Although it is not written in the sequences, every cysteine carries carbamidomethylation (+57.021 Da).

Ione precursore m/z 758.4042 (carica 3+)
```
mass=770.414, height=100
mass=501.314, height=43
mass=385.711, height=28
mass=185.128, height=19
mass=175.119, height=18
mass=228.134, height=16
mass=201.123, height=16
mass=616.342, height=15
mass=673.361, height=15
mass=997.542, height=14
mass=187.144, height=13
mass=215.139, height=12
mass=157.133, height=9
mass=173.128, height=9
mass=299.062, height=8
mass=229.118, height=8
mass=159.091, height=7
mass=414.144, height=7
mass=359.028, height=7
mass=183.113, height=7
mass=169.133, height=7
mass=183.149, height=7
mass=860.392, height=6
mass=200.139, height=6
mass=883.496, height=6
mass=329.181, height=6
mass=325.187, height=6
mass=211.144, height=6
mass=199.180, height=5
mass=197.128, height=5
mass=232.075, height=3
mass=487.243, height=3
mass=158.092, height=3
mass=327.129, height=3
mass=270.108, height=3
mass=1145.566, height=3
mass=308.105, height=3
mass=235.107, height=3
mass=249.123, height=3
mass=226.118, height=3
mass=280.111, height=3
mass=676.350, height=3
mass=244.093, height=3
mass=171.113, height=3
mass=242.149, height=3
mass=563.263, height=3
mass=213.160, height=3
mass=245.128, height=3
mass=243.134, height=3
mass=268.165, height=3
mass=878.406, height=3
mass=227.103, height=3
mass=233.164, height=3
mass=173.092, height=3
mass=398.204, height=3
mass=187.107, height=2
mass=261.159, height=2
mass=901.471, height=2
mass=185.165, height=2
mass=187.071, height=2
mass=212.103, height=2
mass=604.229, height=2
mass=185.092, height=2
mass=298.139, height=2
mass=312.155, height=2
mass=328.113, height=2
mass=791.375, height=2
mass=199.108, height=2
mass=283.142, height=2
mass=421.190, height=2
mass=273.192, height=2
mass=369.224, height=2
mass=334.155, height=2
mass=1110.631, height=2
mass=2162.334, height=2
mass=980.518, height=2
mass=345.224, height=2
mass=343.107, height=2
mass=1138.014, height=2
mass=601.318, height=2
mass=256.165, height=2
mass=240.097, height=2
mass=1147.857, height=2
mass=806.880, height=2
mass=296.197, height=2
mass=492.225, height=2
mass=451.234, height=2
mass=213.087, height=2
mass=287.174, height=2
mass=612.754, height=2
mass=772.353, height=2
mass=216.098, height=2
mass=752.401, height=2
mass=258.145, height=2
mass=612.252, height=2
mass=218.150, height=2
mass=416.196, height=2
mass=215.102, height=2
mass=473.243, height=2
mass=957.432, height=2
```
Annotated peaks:
mz,ion
175.119,y1 +R
345.224,y3 +GL
501.314,y5 +GV
616.342,y6 +D
673.361,y7 +G
770.414,y8 +P
385.711,y8++
883.496,y9 +L
997.542,y10 +N
1110.631,y11 +L
185.128,b2 +LA
256.165,b3 +A
416.196,b4 +C
563.263,b5 +F
676.350,b6 +L
791.375,b7 +D
878.406,b8 +S
158.092,y1-NH3
980.518,y10-NH3
860.392,b8-H2O
1145.566,b11-H2O
157.133,a2
752.401,p-H2O+++
171.113,GL internal
173.092,AT internal
173.128,SL-CO internal
183.113,SL-H2O internal
183.149,LP-CO internal
187.144,TL-CO internal
197.128,TL-H2O internal
200.139,LN-CO internal
201.123,SL internal
211.144,LP internal
215.139,TL internal
228.134,LN internal
229.118,LD internal
232.075,AC internal
233.164,FL-CO internal
261.159,FL internal
268.165,LPG internal
270.108,PGD internal
280.111,CF-CO internal
308.105,CF internal
325.187,NLP internal
327.129,PGDG internal
329.181,TLN internal
421.190,CFL internal
492.225,ACFL internal
Proposed sequence: LAACFLDSLATLNLPGDGVGLR
Confidence: confident, 99%
Other candidates: none close
PTMs: only the fixed ones
Chemical formula: C100H165N27O31S
Theoretical neutral mass: 2272.1886 Da
Mass error: +1.0 ppm
Matched intensity: 75%
Cleavages seen: 16 of 21
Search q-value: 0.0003
Stretches of unproven order: L1-A2, L9-T11, G18-V19, G20-L21

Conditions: The proteins had been digested by trypsin. Fragment spectra were generated by HCD and measured on Q Exactive.